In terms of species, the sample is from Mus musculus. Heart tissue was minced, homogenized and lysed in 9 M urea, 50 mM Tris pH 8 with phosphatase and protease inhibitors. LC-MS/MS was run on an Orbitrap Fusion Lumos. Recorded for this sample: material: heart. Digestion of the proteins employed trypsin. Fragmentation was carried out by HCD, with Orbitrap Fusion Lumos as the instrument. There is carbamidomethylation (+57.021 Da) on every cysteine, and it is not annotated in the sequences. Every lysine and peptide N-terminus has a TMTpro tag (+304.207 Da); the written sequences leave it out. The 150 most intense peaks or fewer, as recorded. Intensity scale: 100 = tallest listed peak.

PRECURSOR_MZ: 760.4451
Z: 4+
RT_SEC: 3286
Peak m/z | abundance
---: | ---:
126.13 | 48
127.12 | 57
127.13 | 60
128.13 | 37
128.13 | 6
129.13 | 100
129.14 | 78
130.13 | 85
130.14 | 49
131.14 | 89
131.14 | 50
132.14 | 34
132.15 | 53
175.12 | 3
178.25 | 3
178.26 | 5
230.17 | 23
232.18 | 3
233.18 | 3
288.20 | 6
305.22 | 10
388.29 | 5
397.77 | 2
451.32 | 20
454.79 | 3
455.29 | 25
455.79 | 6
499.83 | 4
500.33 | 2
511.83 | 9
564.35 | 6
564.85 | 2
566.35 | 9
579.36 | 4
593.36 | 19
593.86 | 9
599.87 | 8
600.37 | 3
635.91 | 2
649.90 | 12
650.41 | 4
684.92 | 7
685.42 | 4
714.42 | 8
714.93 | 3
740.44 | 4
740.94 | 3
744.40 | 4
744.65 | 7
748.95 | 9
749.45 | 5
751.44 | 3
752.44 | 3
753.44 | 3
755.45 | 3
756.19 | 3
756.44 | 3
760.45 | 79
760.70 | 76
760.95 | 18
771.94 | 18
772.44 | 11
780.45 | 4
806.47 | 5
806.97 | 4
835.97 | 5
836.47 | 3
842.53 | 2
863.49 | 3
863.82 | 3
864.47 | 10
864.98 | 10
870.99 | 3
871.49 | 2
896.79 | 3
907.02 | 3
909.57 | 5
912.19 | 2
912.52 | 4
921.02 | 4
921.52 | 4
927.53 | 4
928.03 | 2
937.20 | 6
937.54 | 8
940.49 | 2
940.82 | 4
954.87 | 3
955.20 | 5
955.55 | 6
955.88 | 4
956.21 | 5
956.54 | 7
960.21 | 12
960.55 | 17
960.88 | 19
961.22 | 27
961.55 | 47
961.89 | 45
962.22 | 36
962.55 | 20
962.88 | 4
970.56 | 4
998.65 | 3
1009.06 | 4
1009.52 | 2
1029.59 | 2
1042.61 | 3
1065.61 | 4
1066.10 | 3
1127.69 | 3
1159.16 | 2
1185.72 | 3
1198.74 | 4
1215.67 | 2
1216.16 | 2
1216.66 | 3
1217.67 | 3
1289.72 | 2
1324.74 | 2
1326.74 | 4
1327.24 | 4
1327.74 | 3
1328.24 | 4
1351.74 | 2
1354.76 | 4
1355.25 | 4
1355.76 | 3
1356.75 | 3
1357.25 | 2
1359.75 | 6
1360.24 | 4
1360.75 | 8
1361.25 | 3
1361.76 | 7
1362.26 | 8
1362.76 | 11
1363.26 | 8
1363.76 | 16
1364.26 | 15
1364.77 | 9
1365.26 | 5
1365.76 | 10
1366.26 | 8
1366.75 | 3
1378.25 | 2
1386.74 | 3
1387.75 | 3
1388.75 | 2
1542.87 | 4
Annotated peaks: 451.32 = y1 +K, 566.35 = y2 +D, 998.65 = y3 +K, 499.83 = y3²⁺, 1127.69 = y4 +E, 564.35 = y4²⁺, 1198.74 = y5 +A, 599.87 = y5²⁺, 684.92 = y7²⁺ +GL, 748.95 = y8²⁺ +Q, 806.47 = y9²⁺ +D, 870.99 = y10²⁺ +E, 927.53 = y11²⁺ +L, 1009.06 = y12²⁺ +Y, 1065.61 = y13²⁺ +L, 397.77 = b2²⁺ +GK, 909.57 = b3 +D, 455.29 = b3²⁺, 511.83 = b4²⁺ +L, 1185.72 = b5 +Y, 593.36 = b5²⁺, 649.90 = b6²⁺ +L, 714.42 = b7²⁺ +E, 1542.87 = b8 +D, 771.94 = b8²⁺, 835.97 = b9²⁺ +Q, 864.47 = b10²⁺ +G, 921.02 = b11²⁺ +L, 863.49 = b15³⁺, 740.44 = y8-NH3²⁺, 756.19 = p-NH3⁴⁺, 760.45 = p⁴⁺, 305.22 = cleaved tag, 126.13 = reporter, 127.12 = reporter, 127.13 = reporter, 128.13 = reporter, 128.13 = reporter, 129.13 = reporter, 129.14 = reporter, 130.13 = reporter, 130.14 = reporter, 131.14 = reporter, 131.14 = reporter, 132.14 = reporter, 132.15 = reporter, 455.79 = b3²⁺ 13C, 500.33 = y3²⁺ 13C, 564.85 = y4²⁺ 13C, 593.86 = b5²⁺ 13C, 600.37 = y5²⁺ 13C, 650.41 = b6²⁺ 13C, 685.42 = y7²⁺ 13C, 714.93 = b7²⁺ 13C, 740.94 = y8-NH3²⁺ 13C, 749.45 = y8²⁺ 13C, 756.44 = p-NH3⁴⁺ 13C, 760.70 = p⁴⁺ 13C, 760.95 = p⁴⁺ 13C2, 772.44 = b8²⁺ 13C, 806.97 = y9²⁺ 13C, 836.47 = b9²⁺ 13C, 863.82 = b15³⁺ 13C, 864.98 = b10²⁺ 13C, 871.49 = y10²⁺ 13C, 921.52 = b11²⁺ 13C, 928.03 = y11²⁺ 13C, 1066.10 = y13²⁺ 13C
Shortlist:
- GKDLYLEDQGLAEKDK - 0.99
Modifications: only the fixed ones
Molecular formula: C111[13C]28H228N24[15N]8O41
Calculated monoisotopic mass: 3037.7442 Da
Precursor mass error: +2.3 ppm
Matched intensity: 69%
Cleavages seen: 14 of 15
From protein: Microtubule-associated protein 1A (Map1a, Q9QYR6)
Residues: 1417-1432
Taxon: Mus musculus
Observed mass: 3037.751 Da
Order not shown by the fragments: G1-K2